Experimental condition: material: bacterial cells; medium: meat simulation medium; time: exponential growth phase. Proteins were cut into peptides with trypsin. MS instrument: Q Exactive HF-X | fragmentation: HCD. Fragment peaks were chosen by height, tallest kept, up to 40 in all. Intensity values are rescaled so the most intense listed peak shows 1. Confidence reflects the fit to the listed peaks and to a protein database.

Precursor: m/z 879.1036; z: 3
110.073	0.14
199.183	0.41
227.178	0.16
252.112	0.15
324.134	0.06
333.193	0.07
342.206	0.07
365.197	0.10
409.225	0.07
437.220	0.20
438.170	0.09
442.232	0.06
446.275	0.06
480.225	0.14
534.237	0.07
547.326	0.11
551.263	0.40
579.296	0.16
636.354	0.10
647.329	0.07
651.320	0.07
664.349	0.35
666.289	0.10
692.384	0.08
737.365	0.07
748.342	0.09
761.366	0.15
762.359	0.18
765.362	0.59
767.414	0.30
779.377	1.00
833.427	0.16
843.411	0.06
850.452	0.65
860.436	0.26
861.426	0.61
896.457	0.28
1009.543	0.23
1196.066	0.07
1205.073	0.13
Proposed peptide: IIDSQLSEHQAEGW(diox)LEGYTLTGR
Confidence: outside chance
Fragment matches:
110.073	0.14 = H immonium
199.183	0.41 = a2
227.178	0.16 = b2
252.112	0.15 = ?
324.134	0.06 = ?
333.193	0.07 = y3
342.206	0.07 = b3
365.197	0.10 = ?
409.225	0.07 = ?
437.220	0.20 = ?
438.170	0.09 = ?
442.232	0.06 = ?
446.275	0.06 = y4
480.225	0.14 = ?
534.237	0.07 = ?
547.326	0.11 = y5
551.263	0.40 = ?
579.296	0.16 = ?
636.354	0.10 = ?
647.329	0.07 = ?
651.320	0.07 = ?
664.349	0.35 = ?
666.289	0.10 = ?
692.384	0.08 = y6-H2O
737.365	0.07 = ?
748.342	0.09 = ?
761.366	0.15 = ?
762.359	0.18 = ?
765.362	0.59 = ?
767.414	0.30 = y7
779.377	1.00 = ?
833.427	0.16 = ?
843.411	0.06 = ?
850.452	0.65 = ?
860.436	0.26 = ?
861.426	0.61 = b15-H2O++
896.457	0.28 = y8
1009.543	0.23 = y9
1196.066	0.07 = y21-H2O++
1205.073	0.13 = y21++